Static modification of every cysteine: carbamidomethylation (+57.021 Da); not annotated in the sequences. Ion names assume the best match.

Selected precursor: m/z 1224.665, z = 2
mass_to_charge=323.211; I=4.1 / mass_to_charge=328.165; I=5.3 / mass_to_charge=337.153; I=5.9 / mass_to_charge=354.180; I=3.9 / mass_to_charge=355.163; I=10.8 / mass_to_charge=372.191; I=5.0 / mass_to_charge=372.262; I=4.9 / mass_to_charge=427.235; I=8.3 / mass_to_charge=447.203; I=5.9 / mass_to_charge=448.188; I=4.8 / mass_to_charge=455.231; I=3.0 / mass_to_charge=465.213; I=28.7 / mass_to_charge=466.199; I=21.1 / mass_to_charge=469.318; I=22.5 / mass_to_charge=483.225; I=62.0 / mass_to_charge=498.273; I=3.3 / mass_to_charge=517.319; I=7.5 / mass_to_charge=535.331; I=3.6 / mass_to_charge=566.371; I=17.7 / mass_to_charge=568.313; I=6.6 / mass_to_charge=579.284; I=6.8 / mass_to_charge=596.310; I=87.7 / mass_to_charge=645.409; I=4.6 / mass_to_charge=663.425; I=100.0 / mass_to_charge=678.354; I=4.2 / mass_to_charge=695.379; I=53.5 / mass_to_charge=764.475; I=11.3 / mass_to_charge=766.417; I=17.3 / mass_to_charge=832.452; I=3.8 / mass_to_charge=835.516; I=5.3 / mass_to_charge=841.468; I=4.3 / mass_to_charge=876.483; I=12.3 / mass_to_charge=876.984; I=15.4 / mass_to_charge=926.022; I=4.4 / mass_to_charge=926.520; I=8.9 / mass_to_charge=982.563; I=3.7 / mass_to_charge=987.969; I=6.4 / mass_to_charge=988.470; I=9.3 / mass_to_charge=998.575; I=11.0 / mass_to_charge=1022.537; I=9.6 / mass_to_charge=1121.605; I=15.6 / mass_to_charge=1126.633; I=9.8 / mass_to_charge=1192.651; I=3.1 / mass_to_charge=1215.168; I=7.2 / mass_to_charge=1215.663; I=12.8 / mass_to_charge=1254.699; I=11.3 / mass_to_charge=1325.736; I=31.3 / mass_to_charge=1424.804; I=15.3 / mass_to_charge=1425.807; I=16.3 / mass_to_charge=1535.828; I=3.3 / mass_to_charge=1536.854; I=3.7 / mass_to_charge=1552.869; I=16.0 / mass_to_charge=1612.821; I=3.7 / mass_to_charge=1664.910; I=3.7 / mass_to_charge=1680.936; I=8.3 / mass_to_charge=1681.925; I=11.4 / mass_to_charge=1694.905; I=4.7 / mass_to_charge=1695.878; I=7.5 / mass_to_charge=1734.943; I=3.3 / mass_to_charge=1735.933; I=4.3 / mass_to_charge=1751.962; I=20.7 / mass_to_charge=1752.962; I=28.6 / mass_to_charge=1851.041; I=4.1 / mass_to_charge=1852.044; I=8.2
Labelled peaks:
* 372.262 = y3
* 469.318 = y4
* 566.371 = y5
* 663.425 = y6
* 764.475 = y7
* 835.516 = y8
* 998.575 = y9
* 1126.633 = y10
* 1254.699 = y11
* 1325.736 = y12
* 1424.804 = y13
* 1552.869 = y14
* 1680.936 = y15
* 1751.962 = y16
* 876.483 = y16++
* 1851.041 = y17
* 926.022 = y17++
* 982.563 = y18++
* 1535.828 = y14-NH3
* 832.452 = y15-NH3++
* 1734.943 = y16-NH3
* 1215.663 = precursor-H2O++
* 323.211 = int(PPK)
* 328.165 = int(AQQ)
* 427.235 = int(VAQQ)
* 517.319 = int(PPPPK)
* 876.984 = y16++ iso1
* 926.520 = y17++ iso1
* 1425.807 = y13 iso1
* 1681.925 = y15 iso1
* 1735.933 = y16-NH3 iso1
* 1752.962 = y16 iso1
* 1852.044 = y17 iso1
Leading candidate: (ac)-INSQLVAQQVAQQYATPPPPKK
Probability: 90%
Theoretical neutral mass: 2447.3173 Da
Protein match: RING1 and YY1-binding protein (RYBP, Q8N488)
Protein positions: 57-78
Taxon: Homo sapiens
Order taken from the database: I1-Q4, P20-K22

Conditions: Taxon: Homo sapiens. Protease: trypsin. Fragmentation | HCD.